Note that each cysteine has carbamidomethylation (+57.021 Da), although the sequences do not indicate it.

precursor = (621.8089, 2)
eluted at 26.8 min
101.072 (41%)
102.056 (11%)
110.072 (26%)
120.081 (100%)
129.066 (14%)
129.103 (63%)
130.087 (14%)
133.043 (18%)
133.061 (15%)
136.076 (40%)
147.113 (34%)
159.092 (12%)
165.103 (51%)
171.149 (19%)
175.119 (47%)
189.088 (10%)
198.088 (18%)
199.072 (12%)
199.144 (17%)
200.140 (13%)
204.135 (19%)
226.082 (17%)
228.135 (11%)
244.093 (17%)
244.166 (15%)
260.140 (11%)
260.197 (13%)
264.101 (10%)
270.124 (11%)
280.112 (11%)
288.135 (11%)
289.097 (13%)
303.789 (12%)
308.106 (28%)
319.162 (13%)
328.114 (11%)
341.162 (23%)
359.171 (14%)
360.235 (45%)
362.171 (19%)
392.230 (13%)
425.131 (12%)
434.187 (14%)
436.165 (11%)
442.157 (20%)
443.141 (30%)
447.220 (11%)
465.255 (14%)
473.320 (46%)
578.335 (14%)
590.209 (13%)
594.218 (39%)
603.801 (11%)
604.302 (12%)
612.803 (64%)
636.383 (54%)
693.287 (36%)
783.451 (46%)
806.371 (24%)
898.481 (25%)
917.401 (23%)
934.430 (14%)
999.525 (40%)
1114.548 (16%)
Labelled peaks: 175.119 is y1+ +R, 360.235 is y3+ +GK, 473.320 is y4+ +L, 636.383 is y5+ +Y, 783.451 is y6+ +F, 392.230 is y6++, 898.481 is y7+ +D, 999.525 is y8+ +T, 1114.548 is y9+ +D, 244.093 is b2+ +QD, 226.082 is b2-H2O+, 328.114 is b3-NH3+, 442.157 is b4-H2O+, 443.141 is b4-NH3+, 590.209 is b5-NH3+, 101.072 is a1+, 612.803 is prec-H2O++, 120.081 is imm F, 136.076 is imm Y
Peptide matches:
#1 QDTDFYLGKR | 0.99
Chemical formula: C55H83N15O18 | Source protein: Large ribosomal subunit protein eL33 (LOC116289970, A0A6P8HJL8) | Measured neutral mass: 1241.603 Da
Likely interfering peptide: FCQIVCDDGK (2+), giving 147.113 is y1+, 204.135 is y2+, 308.106 is b2+, 319.162 is y3+, 434.187 is y4+, 436.165 is b3+, 594.218 is y5+, 693.287 is y6+, 806.371 is y7+, 934.430 is y8+

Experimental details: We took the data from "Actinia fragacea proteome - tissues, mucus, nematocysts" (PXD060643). The analysed material came from Actinia fragacea. The sample: extract: SDT buffer protein extract, trypsin digest. The peptides result from digestion with trypsin. Fragmentation: HCD; instrument: Q Exactive HF.